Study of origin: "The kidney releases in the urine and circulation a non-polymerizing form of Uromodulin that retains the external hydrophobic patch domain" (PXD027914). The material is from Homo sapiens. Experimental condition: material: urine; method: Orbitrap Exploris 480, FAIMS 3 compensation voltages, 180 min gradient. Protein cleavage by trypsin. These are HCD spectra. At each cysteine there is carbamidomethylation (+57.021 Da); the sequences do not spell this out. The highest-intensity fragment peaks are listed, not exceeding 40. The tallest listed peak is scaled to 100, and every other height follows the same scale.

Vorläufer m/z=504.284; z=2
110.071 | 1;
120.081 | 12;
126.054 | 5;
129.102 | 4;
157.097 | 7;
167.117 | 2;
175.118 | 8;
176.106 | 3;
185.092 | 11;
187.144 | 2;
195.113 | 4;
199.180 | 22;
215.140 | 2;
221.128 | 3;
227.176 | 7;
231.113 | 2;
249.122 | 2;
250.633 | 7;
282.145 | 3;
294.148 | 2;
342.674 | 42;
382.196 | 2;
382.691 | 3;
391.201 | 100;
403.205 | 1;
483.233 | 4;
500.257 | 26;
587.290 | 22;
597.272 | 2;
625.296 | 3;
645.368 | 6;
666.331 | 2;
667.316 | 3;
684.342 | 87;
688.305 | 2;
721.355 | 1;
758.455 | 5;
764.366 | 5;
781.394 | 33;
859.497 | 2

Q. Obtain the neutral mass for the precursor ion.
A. M = (m/z − 1.00728) × 2 = 1006.553 Da.

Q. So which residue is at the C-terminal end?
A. R (arginine).

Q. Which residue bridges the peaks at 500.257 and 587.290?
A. Peak-to-peak difference 87.033; matches serine (S), residue mass 87.032.

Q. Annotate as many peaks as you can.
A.
  157.097 int PS-CO
  167.117 int PP-CO
  175.118 y1
  185.092 int PS
  195.113 int PP
  199.180 a2
  227.176 b2
  250.633 y4^2
  282.145 int PPS
  294.148 y5^2
  342.674 y6^2
  382.196 y7-H2O^2
  382.691 y7-NH3^2
  391.201 y7^2
  403.205 y3
  483.233 y4-NH3
  500.257 y4
  587.290 y5
  666.331 y6-H2O
  667.316 y6-NH3
  684.342 y6
  764.366 y7-NH3
  781.394 y7

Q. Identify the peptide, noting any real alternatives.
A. LLPPSPNNR
Confidence: confident, 99%
Lower-ranked matches: none

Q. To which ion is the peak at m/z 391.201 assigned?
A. The peak at m/z 391.201 is assigned to y7^2, which represents the last 7 residues (PPSPNNR), charge 2+.

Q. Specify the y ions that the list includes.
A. y1, y3, y4, y5, y6 and y7.

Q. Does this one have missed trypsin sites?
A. No.

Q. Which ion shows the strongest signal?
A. The ion at m/z 391.201 is y7^2, corresponding to the last 7 residues (PPSPNNR), charge 2+.